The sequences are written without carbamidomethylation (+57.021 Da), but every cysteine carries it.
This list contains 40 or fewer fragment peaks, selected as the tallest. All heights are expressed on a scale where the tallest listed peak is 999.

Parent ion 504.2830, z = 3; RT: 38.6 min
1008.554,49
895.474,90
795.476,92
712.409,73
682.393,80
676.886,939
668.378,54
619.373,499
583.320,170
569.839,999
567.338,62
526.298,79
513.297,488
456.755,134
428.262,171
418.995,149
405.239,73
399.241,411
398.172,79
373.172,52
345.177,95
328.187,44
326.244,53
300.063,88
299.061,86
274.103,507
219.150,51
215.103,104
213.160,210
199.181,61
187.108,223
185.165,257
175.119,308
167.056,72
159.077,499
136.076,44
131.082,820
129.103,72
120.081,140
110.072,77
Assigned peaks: y1 (175.119), y4 (428.262), y7^2 (399.241), y8^2 (456.755), y9^2 (513.297), y10^2 (569.839), y11^2 (619.373), y12^2 (676.886), y13^2 (712.409), b2 (159.077), b3 (274.103), b4 (373.172), y5-NH3 (567.338), y8-NH3 (895.474), y9-NH3 (1008.554), y12-NH3^2 (668.378), a2 (131.082), a4 (345.177), internal DV-CO (187.108), internal DV (215.103), internal DVL (328.187)
Peptide matches:
1. SADVLLDNVRPGVR | 99%
Monoisotopic mass: 1509.8263 Da
Precursor error: +0.5 ppm
Matched intensity: 77%
Bonds covered: 9 of 13
Protein: Formyl-CoA transferase (FRAAL3522, Q0RJZ5)
Protein positions: 478-491
Protein's organism: Frankia alni
Order not fixed by the main ion series: N8-R10, P11-V13
Further peaks fit a co-eluting peptide: LVLVGPPGAGK [z=2] - b2 (213.160), b3 (326.244), y6 (526.298), y7 (583.320), y8 (682.393), y9 (795.476)

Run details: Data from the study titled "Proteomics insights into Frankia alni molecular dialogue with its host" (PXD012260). The sample was taken from Frankia alni ACN14a. Peptides were generated by digestion with trypsin. Analysis was carried out on Q Exactive.